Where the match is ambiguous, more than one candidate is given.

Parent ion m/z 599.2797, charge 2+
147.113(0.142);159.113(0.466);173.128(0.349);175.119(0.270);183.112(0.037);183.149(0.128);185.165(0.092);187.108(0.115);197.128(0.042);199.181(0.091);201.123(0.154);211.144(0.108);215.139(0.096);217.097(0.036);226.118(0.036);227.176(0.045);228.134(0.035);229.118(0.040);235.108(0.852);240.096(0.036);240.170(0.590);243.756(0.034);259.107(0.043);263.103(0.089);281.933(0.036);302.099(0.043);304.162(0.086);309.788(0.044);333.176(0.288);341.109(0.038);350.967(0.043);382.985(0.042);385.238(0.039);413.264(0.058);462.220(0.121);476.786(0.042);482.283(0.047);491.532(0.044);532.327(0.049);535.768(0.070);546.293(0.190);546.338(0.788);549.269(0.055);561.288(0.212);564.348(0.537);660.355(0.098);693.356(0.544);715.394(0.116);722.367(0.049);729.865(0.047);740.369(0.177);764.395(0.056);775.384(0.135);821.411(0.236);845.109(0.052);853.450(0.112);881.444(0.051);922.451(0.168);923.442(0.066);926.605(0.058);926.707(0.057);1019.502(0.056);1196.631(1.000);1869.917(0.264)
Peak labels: y1 (175.119); y2 (304.162); y4 (546.293); y5 (693.356); y6 (764.395); y7 (821.411); b2 (263.103); a2 (235.108)
Peptide call: DFNGAFLEER - high, 99%
Modified residues: none
Calculated mass: 1196.5462 Da
Bond coverage: 7 of 9
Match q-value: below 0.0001
Taxon: Mus musculus

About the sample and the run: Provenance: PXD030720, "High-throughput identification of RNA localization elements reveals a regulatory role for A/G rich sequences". The sample was taken from Mus musculus. The study identifies RNA sequence elements in mouse 3′ UTRs that direct transcripts to neurites, using a massively parallel reporter assay in neuronal cell lines. Proteins binding the identified localization elements were found by pull-down with desthiobiotinylated RNA probes from lysates of differentiated CAD or N2a cells, followed by LC-MS/MS. Experimental condition: material: RNA pull-down eluate from differentiated neuronal cell lysate; extract: desthiobiotinylated RNA affinity purification. The digestion used trypsin. Acquisition instrument: Q Exactive HF. Fragments with a clear isotope pattern were recalculated as singly charged ions.